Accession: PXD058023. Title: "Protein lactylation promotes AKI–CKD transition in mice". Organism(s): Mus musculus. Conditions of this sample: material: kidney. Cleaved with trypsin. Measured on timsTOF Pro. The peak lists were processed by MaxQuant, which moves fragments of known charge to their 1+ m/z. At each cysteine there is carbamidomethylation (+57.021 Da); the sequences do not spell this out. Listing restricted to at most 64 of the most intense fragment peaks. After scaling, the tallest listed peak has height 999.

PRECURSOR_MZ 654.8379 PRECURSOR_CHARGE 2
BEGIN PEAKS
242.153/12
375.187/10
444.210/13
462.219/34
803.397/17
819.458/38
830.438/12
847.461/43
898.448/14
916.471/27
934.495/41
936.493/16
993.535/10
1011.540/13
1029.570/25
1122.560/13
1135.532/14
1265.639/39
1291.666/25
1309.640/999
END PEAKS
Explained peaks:
- 375.19: y3+
- 444.21: y4-H2O+
- 462.22: y4+
- 819.46: a6+
- 830.44: b6-NH3+
- 847.46: b6+
- 916.47: b7-H2O+
- 934.50: b7+
- 1029.57: b8-H2O+
Likeliest peptide: ILQDYK(+86.04)SLQD - 0.40
Neutral mass: 1307.661 Da